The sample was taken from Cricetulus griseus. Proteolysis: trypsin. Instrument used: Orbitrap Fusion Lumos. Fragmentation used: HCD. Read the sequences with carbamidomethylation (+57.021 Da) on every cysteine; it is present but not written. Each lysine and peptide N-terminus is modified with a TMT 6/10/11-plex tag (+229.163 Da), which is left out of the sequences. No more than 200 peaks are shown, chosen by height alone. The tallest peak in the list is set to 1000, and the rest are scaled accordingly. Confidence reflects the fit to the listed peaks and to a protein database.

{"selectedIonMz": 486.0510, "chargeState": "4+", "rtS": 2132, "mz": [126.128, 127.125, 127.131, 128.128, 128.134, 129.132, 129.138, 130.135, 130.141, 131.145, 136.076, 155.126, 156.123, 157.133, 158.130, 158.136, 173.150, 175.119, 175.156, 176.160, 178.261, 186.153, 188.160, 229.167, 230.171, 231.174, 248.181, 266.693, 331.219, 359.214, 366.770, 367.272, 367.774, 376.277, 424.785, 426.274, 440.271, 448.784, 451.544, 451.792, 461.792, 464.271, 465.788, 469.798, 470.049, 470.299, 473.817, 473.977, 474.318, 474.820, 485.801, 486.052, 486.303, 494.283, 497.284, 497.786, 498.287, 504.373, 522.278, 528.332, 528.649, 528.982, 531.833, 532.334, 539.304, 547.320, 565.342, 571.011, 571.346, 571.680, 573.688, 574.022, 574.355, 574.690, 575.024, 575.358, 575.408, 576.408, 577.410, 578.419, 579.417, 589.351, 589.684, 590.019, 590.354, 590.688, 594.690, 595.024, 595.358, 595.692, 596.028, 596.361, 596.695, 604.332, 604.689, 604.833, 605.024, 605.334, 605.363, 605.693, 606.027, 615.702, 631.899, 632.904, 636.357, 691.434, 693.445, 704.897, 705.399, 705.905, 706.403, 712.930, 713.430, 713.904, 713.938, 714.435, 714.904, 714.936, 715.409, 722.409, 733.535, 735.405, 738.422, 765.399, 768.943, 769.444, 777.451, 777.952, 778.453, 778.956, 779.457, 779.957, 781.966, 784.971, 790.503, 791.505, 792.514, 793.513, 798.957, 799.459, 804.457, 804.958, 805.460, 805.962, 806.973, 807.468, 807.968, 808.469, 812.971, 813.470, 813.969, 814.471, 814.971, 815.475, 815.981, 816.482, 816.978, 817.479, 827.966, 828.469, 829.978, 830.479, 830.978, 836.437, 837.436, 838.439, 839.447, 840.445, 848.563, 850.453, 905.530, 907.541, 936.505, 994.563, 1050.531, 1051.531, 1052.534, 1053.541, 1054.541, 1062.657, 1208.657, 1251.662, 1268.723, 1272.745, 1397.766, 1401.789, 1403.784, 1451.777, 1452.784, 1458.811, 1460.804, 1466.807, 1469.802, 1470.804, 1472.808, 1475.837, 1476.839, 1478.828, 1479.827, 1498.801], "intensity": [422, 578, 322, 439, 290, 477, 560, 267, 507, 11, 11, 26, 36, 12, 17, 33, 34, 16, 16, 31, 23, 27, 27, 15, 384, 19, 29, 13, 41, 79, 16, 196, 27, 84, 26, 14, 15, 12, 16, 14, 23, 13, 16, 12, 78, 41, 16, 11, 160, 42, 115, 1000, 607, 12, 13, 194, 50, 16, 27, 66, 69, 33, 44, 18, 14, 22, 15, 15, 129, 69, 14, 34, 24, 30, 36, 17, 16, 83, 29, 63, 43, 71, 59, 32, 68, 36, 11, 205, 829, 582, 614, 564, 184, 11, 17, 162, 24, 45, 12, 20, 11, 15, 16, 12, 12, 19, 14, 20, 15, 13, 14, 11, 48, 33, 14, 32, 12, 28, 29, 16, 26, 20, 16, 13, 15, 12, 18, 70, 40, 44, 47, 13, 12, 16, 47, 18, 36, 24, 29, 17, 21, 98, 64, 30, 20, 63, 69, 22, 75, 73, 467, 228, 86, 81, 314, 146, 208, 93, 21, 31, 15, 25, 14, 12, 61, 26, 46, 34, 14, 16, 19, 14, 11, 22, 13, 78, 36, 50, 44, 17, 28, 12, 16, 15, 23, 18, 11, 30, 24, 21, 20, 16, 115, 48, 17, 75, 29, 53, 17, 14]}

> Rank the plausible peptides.
1) EYKDVDKK | 99%

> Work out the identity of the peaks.
126.128 tag reporter; 127.125 tag reporter; 127.131 tag reporter; 128.128 tag reporter; 128.134 tag reporter; 129.132 tag reporter; 129.138 tag reporter; 130.135 tag reporter; 130.141 tag reporter; 131.145 tag reporter; 136.076 immonium Y; 230.171 cleaved tag; 231.174 cleaved tag iso1; 331.219 a1; 359.214 b1; 367.272 y2^2+; 367.774 y2^2+ iso1; 376.277 y1; 424.785 y3^2+; 440.271 b3^2+; 473.977 y6^3+; 474.318 y4^2+; 474.820 y4^2+ iso1; 486.052 parent^4+; 486.303 parent^4+ iso1; 494.283 a2; 497.786 b4^2+; 498.287 b4^2+ iso1; 522.278 b2; 528.332 y7^3+; 531.833 y5^2+; 532.334 y5^2+ iso1; 547.320 b5^2+; 604.833 b6^2+; 605.334 b6^2+ iso1; 733.535 y2; 848.563 y3; 994.563 b4; 1062.657 y5; 1208.657 b6

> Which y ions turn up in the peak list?
y1, y2, y3, y4, y5, y6 and y7.

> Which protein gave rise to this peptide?
Adenylyl cyclase-associated protein (Cap1, G3HN88), residues 170 to 177.

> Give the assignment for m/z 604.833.
m/z 604.833 is assigned as b6^2+, that is, the first 6 residues (EYKDVD), charge 2+.

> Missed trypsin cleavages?
The count is 2, after K3 and K7.